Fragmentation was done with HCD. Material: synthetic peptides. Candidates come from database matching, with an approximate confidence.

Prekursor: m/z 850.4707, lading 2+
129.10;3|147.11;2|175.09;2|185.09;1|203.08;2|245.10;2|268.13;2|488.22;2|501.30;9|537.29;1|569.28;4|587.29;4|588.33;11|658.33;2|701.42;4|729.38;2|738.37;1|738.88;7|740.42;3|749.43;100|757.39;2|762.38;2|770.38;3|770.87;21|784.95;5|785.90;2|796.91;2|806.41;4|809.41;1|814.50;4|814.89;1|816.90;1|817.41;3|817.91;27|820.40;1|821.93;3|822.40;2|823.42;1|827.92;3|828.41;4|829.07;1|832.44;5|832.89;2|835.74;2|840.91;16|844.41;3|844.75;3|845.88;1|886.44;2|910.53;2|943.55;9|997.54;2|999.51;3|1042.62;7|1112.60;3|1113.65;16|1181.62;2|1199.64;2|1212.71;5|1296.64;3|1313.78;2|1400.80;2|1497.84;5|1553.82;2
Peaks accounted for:
* 129.10 = y1-H2O
* 147.11 = y1
* 175.09 = a2
* 185.09 = internal PS
* 203.08 = b2
* 488.22 = b5
* 501.30 = y4
* 569.28 = b6-H2O
* 587.29 = b6
* 588.33 = y5
* 658.33 = b7
* 701.42 = y6
* 740.42 = y14-H2O++
* 749.43 = y14++
* 757.39 = b8
* 784.95 = y15++
* 814.50 = y7
* 886.44 = b9
* 943.55 = y8
* 999.51 = b10
* 1042.62 = y9
* 1112.60 = b11
* 1113.65 = y10
* 1181.62 = b12-H2O
* 1199.64 = b12
* 1212.71 = y11
* 1313.78 = y12
* 1400.80 = y13
* 1497.84 = y14
* 1553.82 = b15
Suggested sequence: MAPSTVAVELLSPKEK
Probability: 0.99
Modifications: none; Calculated monoisotopic mass: 1698.9226 Da; Precursor error: +2.5 ppm; Intensity explained: 62%; Bond coverage: 13 of 15; Precursor neutral mass: 1698.927 Da